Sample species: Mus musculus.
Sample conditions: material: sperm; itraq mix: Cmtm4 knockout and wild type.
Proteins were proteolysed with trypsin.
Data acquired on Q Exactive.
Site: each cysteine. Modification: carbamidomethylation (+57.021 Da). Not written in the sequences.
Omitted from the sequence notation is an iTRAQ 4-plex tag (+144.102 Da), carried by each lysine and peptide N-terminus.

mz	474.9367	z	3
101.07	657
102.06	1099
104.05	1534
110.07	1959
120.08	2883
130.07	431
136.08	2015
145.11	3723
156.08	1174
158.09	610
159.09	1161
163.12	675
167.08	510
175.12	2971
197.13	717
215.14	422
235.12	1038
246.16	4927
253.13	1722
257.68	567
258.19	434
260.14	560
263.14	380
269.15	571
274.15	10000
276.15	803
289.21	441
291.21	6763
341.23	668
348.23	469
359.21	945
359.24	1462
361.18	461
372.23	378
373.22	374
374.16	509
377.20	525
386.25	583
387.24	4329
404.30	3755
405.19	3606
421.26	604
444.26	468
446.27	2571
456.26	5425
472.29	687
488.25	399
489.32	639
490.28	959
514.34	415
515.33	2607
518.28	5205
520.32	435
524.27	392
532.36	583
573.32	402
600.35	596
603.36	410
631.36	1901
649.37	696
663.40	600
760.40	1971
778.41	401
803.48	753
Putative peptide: MEILEMQLK
Chance of being right: 99%
Alternatives: none
Modified residues: only the fixed ones | Molecular formula: C57[13C]6H111N13[15N]2O17S2 | Matched intensity: 38% | Bonds covered: 8 of 8 | Protein: Tropomyosin alpha-4 chain (Tpm4, Q6IRU2) | Protein positions: 105-113 | Organism: Mus musculus | Order not fixed by the main ion series: none
Fragment ions:
101.07	657 Q immonium
102.06	1099 E immonium
104.05	1534 M immonium
110.07	1959 unknown
120.08	2883 unknown
130.07	431 unknown
136.08	2015 unknown
145.11	3723 cleaved tag
156.08	1174 unknown
158.09	610 unknown
159.09	1161 unknown
163.12	675 unknown
167.08	510 unknown
175.12	2971 unknown
197.13	717 unknown
215.14	422 unknown
235.12	1038 unknown
246.16	4927 unknown
253.13	1722 unknown
257.68	567 unknown
258.19	434 unknown
260.14	560 unknown
263.14	380 unknown
269.15	571 unknown
274.15	10000 unknown
276.15	803 b1
289.21	441 unknown
291.21	6763 y1
341.23	668 unknown
348.23	469 unknown
359.21	945 unknown
359.24	1462 unknown
361.18	461 unknown
372.23	378 unknown
373.22	374 unknown
374.16	509 unknown
377.20	525 a2
386.25	583 unknown
387.24	4329 unknown
404.30	3755 y2
405.19	3606 b2
421.26	604 unknown
444.26	468 y6-18^2
446.27	2571 unknown
456.26	5425 unknown
472.29	687 unknown
488.25	399 unknown
489.32	639 unknown
490.28	959 a3
514.34	415 y3-18
515.33	2607 y3-17
518.28	5205 b3
520.32	435 unknown
524.27	392 unknown
532.36	583 y3
573.32	402 unknown
600.35	596 unknown
603.36	410 a4
631.36	1901 b4
649.37	696 unknown
663.40	600 y4
760.40	1971 b5
778.41	401 unknown
803.48	753 unknown